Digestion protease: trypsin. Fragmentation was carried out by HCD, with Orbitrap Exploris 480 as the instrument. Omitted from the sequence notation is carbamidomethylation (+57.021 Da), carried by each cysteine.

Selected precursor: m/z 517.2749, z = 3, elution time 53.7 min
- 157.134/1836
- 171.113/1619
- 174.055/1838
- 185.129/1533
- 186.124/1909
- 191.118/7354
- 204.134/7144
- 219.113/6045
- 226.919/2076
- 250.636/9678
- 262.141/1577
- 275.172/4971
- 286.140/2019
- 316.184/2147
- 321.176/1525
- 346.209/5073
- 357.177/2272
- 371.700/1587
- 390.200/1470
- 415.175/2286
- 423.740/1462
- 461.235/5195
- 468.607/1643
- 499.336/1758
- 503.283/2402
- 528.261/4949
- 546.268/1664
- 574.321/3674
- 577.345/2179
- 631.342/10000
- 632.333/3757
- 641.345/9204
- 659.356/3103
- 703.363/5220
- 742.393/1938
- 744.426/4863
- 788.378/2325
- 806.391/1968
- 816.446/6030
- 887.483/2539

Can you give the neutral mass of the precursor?
1548.803 Da, which is the difference m/z − 1.00728 multiplied by 3.

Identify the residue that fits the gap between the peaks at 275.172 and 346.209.
For a gap of 71.037, the match is alanine (A), with residue mass 71.037.

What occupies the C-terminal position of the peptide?
It is lysine (K).

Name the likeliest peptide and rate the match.
1. EM[Oxidation]RILM[Oxidation]LGLDAAGK [almost certain, 99%]

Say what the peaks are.
y7+ 631.34, b5-H2O+ 641.35, y2+ 204.13, y5+ 461.24, y4+ 346.21, y3+ 275.17, b4-H2O+ 528.26, y8+ 744.43, y6+ 574.32, b5+ 659.36, b6-H2O+ 788.38, b3-H2O+ 415.18, internal GLDA 357.18, internal GLD 286.14, b6+ 806.39, b6-CH4SO+ 742.39, y2-H2O+ 186.12, b4+ 546.27, internal LG 171.11, b5-H2O++ 321.18

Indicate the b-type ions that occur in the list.
b4, b5 and b6.

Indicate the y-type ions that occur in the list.
y2, y3, y4, y5, y6, y7 and y8.